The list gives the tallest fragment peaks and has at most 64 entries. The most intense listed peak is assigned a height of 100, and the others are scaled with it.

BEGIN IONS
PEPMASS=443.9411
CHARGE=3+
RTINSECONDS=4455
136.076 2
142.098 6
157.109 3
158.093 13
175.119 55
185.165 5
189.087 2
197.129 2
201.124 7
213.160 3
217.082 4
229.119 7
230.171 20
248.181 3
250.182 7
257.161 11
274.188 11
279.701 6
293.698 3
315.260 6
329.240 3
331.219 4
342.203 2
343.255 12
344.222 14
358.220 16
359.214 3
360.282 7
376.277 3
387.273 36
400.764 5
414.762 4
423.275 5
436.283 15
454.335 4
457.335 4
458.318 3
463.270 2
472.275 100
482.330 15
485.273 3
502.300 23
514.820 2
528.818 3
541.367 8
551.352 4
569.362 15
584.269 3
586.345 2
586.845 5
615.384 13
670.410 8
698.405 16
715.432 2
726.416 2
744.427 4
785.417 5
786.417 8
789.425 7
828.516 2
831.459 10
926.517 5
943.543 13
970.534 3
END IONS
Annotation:
| m/z | ion |
|---|---|
| 157.11 | y1-H2O |
| 158.09 | y1-NH3 |
| 175.12 | y1 |
| 185.17 | int. IV-CO |
| 189.09 | int. SE-CO |
| 201.12 | int. LD-CO |
| 213.16 | int. IV |
| 217.08 | int. SE |
| 229.12 | int. LD |
| 230.17 | whole tag |
| 250.18 | b2^2 |
| 257.16 | y2-NH3 |
| 274.19 | y2 |
| 293.70 | b3^2 |
| 315.26 | a1 |
| 342.20 | int. LDI |
| 343.26 | b1 |
| 358.22 | b4^2 |
| 387.27 | y3 |
| 414.76 | b5^2 |
| 463.27 | b6-H2O^2 |
| 472.28 | b6^2 |
| 482.33 | b2-NH3 |
| 485.27 | y4-NH3 |
| 502.30 | y4 |
| 528.82 | b7^2 |
| 569.36 | b3-NH3 |
| 615.38 | y5 |
| 698.41 | b4-NH3 |
| 715.43 | b4 |
| 726.42 | y6-H2O |
| 744.43 | y6 |
| 828.52 | b5 |
| 831.46 | y7 |
| 926.52 | b6-NH3 |
| 943.54 | b6 |
| 970.53 | y8-NH3 |
Assignment: (tmt)-LRSELDIVR
Confidence in the match: high, 99%
Alternative assignments: -
PTMs: a TMT 6/10/11-plex tag on the N-terminus
Calculated mass: 1328.7979 Da
Precursor mass error: +2.7 ppm
Share of listed intensity explained: 77%
Bonds covered: 8 of 8
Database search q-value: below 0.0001
Organism: Mus musculus
Observed mass: 1328.801 Da
Order taken from the database: none

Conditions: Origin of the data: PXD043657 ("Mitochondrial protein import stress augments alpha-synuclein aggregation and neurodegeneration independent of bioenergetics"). The sample was sourced from Mus musculus. Conditions of this sample: material: spinal cord, Triton X-100 insoluble fraction; extract: 0.5% Triton X-100 insoluble fraction. Proteolytic enzyme: trypsin. These spectra were measured on Orbitrap Fusion Lumos.